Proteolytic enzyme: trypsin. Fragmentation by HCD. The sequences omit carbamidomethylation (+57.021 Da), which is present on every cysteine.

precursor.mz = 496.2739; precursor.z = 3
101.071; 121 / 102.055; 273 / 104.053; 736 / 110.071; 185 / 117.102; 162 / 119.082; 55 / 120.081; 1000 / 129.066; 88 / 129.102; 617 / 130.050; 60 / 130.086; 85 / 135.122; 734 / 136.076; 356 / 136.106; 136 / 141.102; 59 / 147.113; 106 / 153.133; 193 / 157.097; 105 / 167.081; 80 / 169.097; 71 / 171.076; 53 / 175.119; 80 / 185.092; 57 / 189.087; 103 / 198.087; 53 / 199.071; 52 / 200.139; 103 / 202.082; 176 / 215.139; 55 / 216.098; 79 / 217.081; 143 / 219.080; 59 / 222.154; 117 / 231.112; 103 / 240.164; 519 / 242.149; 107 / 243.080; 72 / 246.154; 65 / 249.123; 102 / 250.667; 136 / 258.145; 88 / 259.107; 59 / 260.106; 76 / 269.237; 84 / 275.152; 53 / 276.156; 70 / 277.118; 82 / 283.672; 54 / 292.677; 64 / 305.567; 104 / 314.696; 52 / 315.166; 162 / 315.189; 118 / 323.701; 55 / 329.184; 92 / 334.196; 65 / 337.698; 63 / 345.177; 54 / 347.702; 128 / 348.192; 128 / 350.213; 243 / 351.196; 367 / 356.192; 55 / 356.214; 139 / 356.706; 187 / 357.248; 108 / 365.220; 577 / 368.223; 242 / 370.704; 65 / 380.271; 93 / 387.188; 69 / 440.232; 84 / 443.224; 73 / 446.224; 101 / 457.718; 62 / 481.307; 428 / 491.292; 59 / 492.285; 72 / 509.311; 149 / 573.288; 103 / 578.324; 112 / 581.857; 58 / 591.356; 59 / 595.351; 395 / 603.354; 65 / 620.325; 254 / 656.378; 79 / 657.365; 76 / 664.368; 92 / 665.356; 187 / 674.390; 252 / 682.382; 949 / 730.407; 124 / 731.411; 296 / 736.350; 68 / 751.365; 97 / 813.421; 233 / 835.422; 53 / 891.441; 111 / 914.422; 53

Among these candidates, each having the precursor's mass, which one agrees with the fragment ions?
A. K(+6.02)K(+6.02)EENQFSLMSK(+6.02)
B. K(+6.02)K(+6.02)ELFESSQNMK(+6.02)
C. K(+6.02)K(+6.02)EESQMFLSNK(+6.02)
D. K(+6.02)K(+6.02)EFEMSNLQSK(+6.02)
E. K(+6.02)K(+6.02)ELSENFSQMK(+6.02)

D, i.e. K(+6.02)K(+6.02)EFEMSNLQSK(+6.02). Matched fragment ions of the b and y series: 4 for A, 3 for B, 3 for C, 11 for D and 3 for E.

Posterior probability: 99%
Fragment assignments:
101.071,immonium Q
102.055,immonium E
104.053,immonium M
120.081,immonium F
135.122,b2++
136.106,y1-NH3
153.133,y1
198.087,internal-QS-H2O
202.082,internal-SN
216.098,internal-QS
219.080,internal-MS
222.154,y2-H2O
240.164,y2
242.149,internal-LQ
249.123,internal-EF-CO
259.107,internal-EF-H2O
269.237,b2
277.118,internal-EF
315.166,internal-SNL
329.184,b5-NH3++
337.698,b5++
350.213,y3-H2O
351.196,y3-NH3
356.192,internal-NLQ
368.223,y3
380.271,b3-H2O
443.224,internal-SNLQ
481.307,y4
578.324,y5-NH3
595.351,y5
656.378,b5-H2O
657.365,b5-NH3
664.368,y6-H2O
665.356,y6-NH3
674.390,b5
682.382,y6
813.421,y7